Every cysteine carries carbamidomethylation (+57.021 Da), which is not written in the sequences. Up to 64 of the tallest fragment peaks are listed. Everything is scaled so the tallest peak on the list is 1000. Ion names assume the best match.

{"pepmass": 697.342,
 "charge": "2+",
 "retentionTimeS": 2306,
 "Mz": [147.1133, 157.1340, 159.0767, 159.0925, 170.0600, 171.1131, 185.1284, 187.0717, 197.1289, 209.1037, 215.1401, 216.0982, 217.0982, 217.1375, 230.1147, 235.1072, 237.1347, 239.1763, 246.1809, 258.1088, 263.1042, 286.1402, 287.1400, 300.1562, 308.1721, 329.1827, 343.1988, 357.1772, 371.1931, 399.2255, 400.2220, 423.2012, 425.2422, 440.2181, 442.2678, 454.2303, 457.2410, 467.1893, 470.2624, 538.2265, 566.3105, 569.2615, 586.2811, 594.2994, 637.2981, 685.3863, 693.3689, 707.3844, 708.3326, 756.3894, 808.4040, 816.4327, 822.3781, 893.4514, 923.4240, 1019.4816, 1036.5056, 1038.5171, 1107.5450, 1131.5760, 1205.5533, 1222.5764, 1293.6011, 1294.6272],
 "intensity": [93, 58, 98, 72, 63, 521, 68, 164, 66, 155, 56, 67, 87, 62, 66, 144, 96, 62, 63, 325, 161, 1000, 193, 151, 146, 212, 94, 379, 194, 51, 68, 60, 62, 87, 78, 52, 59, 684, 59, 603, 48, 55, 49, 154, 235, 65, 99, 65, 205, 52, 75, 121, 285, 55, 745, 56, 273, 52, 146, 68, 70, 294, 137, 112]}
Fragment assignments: 263.10 [b2+], 235.11 [a2+], 816.43 [y6+], 343.20 [y5++], 147.11 [y1+], 1131.58 [y9+], 685.39 [y5+], 246.18 [y2+]
Shortlist:
1. FDSDIMYYIVK (highly likely, 90%)
Modified residues: none; Molecular formula: C66H96N12O19S; Monoisotopic mass: 1392.6635 Da; Cleavages seen: 5 of 10; Measured neutral mass: 1392.669 Da; Order not fixed by the main ion series: F1-D2, S3-I5, Y7-I9

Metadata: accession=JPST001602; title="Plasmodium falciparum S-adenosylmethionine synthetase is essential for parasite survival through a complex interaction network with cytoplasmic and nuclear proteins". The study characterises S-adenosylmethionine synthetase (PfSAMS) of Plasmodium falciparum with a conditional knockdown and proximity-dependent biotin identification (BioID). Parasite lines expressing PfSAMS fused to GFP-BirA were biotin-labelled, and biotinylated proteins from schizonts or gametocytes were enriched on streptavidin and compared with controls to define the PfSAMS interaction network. Sample conditions: organism: Plasmodium falciparum; strain: NF54; extract: streptavidin pull-down of biotinylated proteins; method: nanoLC-MS/MS Orbitrap Exploris 480 DDA positive mode. Cleaved with trypsin. Peptide fragmentation: HCD.